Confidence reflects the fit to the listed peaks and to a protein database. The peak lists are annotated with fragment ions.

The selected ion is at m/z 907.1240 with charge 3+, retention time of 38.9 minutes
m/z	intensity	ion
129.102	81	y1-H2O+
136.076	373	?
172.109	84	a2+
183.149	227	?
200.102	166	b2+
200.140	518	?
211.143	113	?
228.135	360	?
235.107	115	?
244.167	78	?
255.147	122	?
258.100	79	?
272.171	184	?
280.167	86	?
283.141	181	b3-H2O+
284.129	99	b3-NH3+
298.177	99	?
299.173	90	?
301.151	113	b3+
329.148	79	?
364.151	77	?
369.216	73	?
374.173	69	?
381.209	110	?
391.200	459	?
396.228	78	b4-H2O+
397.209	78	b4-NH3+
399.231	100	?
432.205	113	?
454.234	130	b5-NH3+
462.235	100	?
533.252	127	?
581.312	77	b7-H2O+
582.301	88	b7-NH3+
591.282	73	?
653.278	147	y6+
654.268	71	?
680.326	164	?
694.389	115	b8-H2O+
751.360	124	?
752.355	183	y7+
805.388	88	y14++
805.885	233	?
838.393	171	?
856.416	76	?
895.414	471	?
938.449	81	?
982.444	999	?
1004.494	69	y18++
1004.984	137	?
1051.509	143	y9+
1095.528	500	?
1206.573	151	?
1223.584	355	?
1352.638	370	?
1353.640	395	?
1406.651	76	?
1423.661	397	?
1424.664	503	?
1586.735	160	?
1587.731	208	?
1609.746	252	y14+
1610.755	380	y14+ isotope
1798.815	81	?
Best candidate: QATLGAGLPISTPC[Carbamidomethyl]TTVNK[Carbamidomethyl]VC[Carbamidomethyl]ASGMK - 40%

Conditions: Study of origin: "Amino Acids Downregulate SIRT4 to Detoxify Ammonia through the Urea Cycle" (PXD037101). Source organism: Mus musculus. Recorded for this sample: material: liver; extract: carbamyl-lysine peptide immunoenrichment. Enzyme used for proteolysis: trypsin. Tandem mass spectra were obtained on Orbitrap Fusion Lumos by means of HCD fragmentation.